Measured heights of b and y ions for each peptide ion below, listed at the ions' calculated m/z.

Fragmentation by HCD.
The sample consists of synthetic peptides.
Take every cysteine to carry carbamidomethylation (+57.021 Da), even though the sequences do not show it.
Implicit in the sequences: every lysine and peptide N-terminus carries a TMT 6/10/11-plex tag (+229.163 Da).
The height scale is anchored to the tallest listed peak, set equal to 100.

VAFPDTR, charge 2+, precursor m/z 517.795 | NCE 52
175.119,53 <y1>; 276.167,100 <y2>; 329.239,43 <b1>; 400.276,42 <b2>; 488.246,2 <y4>; 547.344,8 <b3>

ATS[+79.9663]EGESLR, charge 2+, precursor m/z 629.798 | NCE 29
175.119,87 <y1>; 288.203,18 <y2>; 301.207,31 <b1>; 375.235,100 <y3>; 402.255,16 <b2>; 561.299,59 <y5>; 690.342,72 <y6>; 698.296,13 <b4>; 884.360,36 <b6>; 971.392,14 <b7>

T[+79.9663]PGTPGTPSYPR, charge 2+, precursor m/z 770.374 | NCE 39
175.119,12 <y1>; 272.172,23 <y2>; 411.184,55 <b1>; 435.235,9 <y3>; 437.725,2 <y8 2+>; 522.267,3 <y4>; 565.258,3 <b3>; 619.320,30 <y5>; 666.306,2 <b4>; 720.367,5 <y6>;
777.389,7 <y7>; 874.442,67 <y8>; 975.489,7 <y9>; 1032.511,14 <y10>; 1129.564,100 <y11>

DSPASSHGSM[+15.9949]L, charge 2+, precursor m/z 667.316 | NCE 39
279.137,13 <y2>; 345.197,38 <b1>; 432.229,34 <b2>; 456.225,39 <b7 2+>; 484.735,96 <b8 2+>; 528.251,63 <b9 2+>; 560.250,9 <y5>; 600.319,37 <b4>; 601.769,11 <b10 2+>; 687.351,52 <b5>;
774.383,100 <b6>; 911.442,11 <b7>; 968.464,5 <b8>

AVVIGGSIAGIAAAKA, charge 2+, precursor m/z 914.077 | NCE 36
301.207,60 <b1>; 400.276,92 <b2>; 447.313,30 <y2>; 499.344,100 <b3>; 518.350,30 <y3>; 589.387,27 <y4>; 612.428,48 <b4>; 660.424,33 <y5>; 669.450,17 <b5>; 726.471,12 <b6>;
773.508,6 <y6>; 813.503,23 <b7>; 830.530,29 <y7>; 869.553,19 <b15 2+>; 901.567,28 <y8>; 926.587,14 <b8>; 997.624,17 <b9>; 1014.651,7 <y9>; 1054.646,14 <b10>; 1101.683,8 <y10>;
1158.704,12 <y11>; 1167.730,11 <b11>; 1215.726,40 <y12>; 1238.767,10 <b12>; 1309.804,7 <b13>; 1328.810,26 <y13>; 1380.841,4 <b14>; 1427.878,11 <y14>; 1526.947,6 <y15>

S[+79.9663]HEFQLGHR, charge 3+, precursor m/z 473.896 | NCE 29
156.593,1 <y2 2+>; 175.119,38 <y1>; 185.103,3 <y3 2+>; 241.645,6 <y4 2+>; 267.617,22 <b2 2+>; 305.675,6 <y5 2+>; 312.178,10 <y2>; 332.139,62 <b3 2+>; 369.199,88 <y3>; 379.209,14 <y6 2+>;
397.169,6 <b1>; 405.673,29 <b4 2+>; 443.730,9 <y7 2+>; 469.702,56 <b5 2+>; 482.283,100 <y4>; 512.260,2 <y8 2+>; 526.244,4 <b6 2+>; 534.227,9 <b2>; 610.342,61 <y5>; 623.284,2 <b8 2+>;
663.270,26 <b3>; 757.410,35 <y6>; 810.339,11 <b4>; 886.453,5 <y7>; 938.397,3 <b5>

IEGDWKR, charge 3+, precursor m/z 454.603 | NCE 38
175.119,38 <y1>; 266.692,3 <y2 2+>; 343.254,13 <b1>; 359.732,100 <y3 2+>; 417.245,1 <y4 2+>; 445.756,13 <y5 2+>; 472.297,11 <b2>; 510.277,8 <y6 2+>; 529.318,8 <b3>; 594.345,17 <b6 2+>;
644.345,49 <b4>; 830.425,2 <b5>; 1019.547,1 <y6>

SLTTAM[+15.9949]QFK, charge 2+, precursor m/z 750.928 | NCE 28
317.202,85 <b1>; 376.276,100 <y1>; 430.286,86 <b2>; 523.344,60 <y2>; 531.334,84 <b3>; 632.382,51 <b4>; 651.403,57 <y3>; 703.419,66 <b5>; 798.438,34 <y4>; 850.454,26 <b6>;
869.475,32 <y5>; 970.523,47 <y6>; 978.513,22 <b7>; 1071.571,48 <y7>; 1184.655,15 <y8>

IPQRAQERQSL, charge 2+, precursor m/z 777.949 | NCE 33
132.102,1 <y1>; 219.134,1 <y2>; 343.254,100 <b1>; 347.193,2 <y3>; 462.285,1 <b6 2+>; 503.294,34 <y4>; 526.806,5 <b7 2+>; 568.366,4 <b3>; 604.857,51 <b8 2+>; 606.826,41 <y10 2+>;
632.336,2 <y5>; 668.886,11 <b9 2+>; 712.402,19 <b10 2+>; 724.467,7 <b4>; 795.504,2 <b5>; 831.432,11 <y7>; 923.562,3 <b6>; 987.533,1 <y8>; 1052.605,11 <b7>; 1212.644,14 <y10>